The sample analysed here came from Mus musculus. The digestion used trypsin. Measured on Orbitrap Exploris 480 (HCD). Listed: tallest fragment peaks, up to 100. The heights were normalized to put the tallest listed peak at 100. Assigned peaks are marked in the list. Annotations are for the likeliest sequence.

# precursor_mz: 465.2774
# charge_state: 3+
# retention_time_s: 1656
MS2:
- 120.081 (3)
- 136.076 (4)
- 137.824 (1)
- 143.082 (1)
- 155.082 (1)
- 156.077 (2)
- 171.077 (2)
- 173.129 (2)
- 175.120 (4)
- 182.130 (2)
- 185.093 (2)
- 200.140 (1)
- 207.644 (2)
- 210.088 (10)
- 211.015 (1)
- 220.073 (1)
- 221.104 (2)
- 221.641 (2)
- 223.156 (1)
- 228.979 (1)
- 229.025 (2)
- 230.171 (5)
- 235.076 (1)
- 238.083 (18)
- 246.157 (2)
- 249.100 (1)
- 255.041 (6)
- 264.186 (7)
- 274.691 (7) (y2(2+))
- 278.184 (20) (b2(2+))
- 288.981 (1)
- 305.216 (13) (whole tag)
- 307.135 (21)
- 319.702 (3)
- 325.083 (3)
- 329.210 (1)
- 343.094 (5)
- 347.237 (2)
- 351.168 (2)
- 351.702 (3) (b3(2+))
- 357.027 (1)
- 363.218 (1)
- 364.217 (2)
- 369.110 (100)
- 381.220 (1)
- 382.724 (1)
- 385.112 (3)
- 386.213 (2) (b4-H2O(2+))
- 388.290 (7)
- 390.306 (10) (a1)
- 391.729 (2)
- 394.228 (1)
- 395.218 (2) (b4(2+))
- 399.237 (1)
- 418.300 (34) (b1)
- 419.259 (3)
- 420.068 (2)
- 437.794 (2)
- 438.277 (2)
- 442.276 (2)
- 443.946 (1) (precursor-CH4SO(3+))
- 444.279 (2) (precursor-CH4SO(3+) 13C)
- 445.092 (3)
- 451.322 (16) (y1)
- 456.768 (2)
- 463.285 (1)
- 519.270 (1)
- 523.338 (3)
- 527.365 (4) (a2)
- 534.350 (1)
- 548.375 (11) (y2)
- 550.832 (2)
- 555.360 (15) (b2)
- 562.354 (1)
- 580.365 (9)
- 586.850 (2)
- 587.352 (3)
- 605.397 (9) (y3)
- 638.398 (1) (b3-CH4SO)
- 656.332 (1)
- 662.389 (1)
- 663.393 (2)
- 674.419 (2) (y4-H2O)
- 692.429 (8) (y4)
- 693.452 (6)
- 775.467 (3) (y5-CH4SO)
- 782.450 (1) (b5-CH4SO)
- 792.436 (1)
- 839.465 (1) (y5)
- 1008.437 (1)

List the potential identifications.
[TMTpro]-IHM[Oxidation]SGPK[TMTpro], very high, 99%

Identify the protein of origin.
AHNAK nucleoprotein (Ahnak, E9Q616), residues 4808 to 4814.

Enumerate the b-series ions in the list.
b1, b2, b3 and b4.